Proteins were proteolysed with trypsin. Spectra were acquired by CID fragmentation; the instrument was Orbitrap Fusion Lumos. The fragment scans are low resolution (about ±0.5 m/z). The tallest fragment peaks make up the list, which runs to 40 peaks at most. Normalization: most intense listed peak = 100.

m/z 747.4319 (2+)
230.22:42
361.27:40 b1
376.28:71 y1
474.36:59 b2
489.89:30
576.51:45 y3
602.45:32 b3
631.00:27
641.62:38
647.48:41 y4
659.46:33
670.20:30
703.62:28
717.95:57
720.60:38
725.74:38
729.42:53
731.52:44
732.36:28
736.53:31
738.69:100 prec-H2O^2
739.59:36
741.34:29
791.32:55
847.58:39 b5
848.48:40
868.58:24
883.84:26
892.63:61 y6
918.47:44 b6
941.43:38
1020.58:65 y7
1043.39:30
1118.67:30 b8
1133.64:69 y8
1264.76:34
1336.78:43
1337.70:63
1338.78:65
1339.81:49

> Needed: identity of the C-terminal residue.
The residue is lysine (K).

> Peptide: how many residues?
9 amino acid residues.

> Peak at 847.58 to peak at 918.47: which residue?
The residue matching the gap of 70.89 is alanine (A), residue mass 71.04.

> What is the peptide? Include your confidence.
(tmt)-MLQNMASIK(tmt)
Est. probability: 0.99

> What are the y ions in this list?
y1, y3, y4, y6, y7 and y8.